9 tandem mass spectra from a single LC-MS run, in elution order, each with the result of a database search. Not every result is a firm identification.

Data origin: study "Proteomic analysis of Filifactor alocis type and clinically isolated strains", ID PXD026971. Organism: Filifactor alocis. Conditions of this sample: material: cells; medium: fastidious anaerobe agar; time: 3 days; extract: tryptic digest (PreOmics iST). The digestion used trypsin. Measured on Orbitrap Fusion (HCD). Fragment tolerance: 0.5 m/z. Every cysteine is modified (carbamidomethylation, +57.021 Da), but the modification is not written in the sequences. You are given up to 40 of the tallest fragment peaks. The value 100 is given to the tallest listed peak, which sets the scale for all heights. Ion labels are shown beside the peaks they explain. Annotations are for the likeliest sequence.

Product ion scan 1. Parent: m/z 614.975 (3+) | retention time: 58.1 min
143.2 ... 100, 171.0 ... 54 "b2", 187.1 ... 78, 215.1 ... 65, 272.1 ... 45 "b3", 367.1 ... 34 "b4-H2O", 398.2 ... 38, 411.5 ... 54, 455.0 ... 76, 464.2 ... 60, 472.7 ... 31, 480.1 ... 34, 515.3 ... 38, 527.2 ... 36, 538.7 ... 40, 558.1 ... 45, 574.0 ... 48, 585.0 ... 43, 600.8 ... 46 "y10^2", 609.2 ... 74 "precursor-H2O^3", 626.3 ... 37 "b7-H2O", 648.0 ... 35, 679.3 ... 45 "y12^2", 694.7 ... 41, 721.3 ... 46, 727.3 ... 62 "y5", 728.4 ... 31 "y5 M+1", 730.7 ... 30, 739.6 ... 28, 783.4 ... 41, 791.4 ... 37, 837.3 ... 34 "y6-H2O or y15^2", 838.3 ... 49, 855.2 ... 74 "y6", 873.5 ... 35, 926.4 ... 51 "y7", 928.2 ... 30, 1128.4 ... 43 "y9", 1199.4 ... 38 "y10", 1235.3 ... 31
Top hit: GITITSAATTAQWN(deam)NHR, toss-up; GITITSAATTAQWNN(deam)HR, long shot
The fragments leave the site open.

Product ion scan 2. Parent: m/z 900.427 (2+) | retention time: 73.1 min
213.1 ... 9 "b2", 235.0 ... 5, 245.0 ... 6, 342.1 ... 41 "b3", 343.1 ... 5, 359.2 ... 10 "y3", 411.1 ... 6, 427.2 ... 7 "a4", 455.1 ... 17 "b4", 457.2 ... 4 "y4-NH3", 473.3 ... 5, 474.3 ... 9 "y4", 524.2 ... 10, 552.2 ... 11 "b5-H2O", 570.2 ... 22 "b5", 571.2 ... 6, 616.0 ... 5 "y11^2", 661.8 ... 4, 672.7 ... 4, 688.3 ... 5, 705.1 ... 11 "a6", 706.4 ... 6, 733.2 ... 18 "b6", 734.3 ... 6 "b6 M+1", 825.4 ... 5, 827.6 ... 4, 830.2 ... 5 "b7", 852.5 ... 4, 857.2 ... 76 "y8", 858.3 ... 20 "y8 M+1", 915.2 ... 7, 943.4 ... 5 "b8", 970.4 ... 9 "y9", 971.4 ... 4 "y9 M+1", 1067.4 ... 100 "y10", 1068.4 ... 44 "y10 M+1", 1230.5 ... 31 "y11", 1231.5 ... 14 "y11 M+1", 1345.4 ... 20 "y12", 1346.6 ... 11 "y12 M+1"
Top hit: PDEIDYPIPGNDDAIR, near certain

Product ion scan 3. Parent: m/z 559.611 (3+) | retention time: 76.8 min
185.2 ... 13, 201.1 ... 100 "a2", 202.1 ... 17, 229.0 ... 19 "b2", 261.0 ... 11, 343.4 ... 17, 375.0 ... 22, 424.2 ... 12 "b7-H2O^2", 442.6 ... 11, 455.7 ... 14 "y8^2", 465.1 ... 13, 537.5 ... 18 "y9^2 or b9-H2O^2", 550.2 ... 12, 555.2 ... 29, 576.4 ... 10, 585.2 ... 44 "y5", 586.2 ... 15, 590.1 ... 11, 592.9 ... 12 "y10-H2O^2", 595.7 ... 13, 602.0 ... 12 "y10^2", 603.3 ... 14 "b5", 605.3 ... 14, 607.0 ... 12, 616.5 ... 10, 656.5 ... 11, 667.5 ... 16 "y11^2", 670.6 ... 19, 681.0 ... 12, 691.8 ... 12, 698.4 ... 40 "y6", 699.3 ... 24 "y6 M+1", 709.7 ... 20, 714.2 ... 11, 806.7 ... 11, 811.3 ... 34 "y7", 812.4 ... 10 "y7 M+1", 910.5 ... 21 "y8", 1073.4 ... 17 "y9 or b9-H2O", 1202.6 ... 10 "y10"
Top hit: DLNMEYVILGHSER isolated at M+1, near certain

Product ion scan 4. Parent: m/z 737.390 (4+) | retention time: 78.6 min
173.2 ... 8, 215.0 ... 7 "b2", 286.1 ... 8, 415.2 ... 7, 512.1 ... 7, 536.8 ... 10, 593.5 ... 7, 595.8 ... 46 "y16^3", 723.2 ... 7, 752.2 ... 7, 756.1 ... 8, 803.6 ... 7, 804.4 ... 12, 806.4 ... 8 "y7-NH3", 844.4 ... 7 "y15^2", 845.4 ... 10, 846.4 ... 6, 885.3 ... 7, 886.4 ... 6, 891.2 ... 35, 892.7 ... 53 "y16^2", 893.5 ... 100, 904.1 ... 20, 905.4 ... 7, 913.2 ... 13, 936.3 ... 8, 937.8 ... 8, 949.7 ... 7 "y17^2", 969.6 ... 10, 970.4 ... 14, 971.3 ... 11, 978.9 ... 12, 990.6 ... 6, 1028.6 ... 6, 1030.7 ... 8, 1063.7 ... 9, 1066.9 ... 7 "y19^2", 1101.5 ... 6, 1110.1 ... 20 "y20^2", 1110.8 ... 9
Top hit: LTN(deam)GIEVSAYIPGEGHNLQEHSVVLIR, likely

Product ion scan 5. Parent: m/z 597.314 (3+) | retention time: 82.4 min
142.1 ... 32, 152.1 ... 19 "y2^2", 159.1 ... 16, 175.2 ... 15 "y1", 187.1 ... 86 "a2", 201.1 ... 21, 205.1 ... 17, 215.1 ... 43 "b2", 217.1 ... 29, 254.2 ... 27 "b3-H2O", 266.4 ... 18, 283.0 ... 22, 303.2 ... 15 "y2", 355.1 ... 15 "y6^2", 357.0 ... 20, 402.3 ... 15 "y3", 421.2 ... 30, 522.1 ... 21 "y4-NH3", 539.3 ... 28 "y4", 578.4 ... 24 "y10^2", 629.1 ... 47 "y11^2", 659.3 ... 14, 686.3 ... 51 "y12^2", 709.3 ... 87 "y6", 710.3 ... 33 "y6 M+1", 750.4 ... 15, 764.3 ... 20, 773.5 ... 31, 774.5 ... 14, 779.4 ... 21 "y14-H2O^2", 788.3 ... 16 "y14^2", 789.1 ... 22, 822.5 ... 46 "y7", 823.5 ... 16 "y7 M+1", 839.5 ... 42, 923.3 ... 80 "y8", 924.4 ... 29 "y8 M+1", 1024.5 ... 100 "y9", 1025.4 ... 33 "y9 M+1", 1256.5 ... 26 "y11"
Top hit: LTGFDTMTTILGHVQR, near certain

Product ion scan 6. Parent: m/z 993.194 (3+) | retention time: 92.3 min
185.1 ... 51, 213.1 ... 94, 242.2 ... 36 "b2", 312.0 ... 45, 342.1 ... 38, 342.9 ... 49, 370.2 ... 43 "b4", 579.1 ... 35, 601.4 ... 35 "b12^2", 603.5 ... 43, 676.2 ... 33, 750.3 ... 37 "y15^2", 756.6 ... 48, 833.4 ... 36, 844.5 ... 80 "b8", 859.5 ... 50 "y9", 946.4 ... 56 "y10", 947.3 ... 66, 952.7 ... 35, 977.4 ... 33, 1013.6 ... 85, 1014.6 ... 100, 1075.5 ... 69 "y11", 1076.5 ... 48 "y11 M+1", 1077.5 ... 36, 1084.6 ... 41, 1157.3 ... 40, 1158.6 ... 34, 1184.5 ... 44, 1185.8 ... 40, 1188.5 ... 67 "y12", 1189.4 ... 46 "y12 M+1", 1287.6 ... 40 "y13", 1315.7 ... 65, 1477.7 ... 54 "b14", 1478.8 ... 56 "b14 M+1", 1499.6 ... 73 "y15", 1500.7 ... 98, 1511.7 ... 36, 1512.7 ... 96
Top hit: KIGAVDFLAQGTIYPDVIESGEGDAAVIK isolated at M+1, very likely

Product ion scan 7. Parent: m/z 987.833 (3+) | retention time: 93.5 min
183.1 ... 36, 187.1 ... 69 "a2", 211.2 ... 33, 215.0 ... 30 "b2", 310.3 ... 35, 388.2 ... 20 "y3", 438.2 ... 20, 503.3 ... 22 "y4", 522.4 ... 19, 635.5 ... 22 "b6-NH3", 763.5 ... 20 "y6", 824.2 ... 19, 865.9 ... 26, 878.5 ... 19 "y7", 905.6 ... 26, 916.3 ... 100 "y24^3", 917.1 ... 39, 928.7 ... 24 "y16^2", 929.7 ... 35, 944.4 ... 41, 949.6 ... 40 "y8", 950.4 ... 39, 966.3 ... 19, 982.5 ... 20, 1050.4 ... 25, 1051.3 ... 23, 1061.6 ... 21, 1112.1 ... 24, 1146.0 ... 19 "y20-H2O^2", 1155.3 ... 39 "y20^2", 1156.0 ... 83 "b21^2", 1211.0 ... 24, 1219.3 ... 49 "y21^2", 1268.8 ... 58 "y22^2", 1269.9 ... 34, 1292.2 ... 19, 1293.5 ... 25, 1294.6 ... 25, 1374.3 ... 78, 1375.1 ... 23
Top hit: ITPLVQSTTYQYDSADEVADLFDLKK isolated at M+1, likely; ITPLVQSTTYQ(deam)YDSADEVADLFDLKK, long shot
A deamidated peptide is hard to tell from a heavier isotope of the unmodified one.

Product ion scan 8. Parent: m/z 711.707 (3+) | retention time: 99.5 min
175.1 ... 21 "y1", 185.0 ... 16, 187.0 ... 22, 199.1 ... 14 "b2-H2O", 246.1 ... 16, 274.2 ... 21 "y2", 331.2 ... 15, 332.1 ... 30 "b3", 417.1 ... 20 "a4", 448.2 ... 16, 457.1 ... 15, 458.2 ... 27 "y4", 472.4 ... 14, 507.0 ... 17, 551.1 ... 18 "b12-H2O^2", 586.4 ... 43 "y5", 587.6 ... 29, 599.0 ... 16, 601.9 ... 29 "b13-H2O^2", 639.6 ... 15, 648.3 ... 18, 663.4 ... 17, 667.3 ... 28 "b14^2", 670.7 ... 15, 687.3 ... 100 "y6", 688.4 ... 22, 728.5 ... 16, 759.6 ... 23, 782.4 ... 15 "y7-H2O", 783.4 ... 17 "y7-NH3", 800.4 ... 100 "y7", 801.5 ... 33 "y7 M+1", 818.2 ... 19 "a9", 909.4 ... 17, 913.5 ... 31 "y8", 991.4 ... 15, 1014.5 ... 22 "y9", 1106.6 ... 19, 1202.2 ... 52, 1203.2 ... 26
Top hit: TN(deam)DIAGDGTTTATLLTQAIVR, likely

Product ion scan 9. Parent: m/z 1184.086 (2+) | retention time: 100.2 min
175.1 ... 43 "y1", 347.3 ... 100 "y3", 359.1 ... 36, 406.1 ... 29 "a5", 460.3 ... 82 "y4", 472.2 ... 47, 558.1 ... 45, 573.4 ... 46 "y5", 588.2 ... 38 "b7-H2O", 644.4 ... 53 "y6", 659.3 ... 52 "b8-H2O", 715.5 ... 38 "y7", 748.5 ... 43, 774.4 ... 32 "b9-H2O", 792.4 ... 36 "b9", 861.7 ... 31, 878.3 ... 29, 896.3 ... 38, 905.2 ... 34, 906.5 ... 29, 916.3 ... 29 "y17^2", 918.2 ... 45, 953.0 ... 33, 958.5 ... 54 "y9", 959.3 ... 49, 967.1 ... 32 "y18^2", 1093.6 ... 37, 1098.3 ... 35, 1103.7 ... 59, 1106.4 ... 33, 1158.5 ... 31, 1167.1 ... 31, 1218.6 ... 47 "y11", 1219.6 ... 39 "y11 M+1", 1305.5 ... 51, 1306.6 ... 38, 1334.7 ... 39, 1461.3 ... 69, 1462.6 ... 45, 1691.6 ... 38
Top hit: GTAGFTAADIENLM(ox)NEAALLTAR isolated at M+1, very likely; GTAGFTAADIEN(deam)LM(ox)NEAALLTAR, long shot
A deamidated peptide is hard to tell from a heavier isotope of the unmodified one.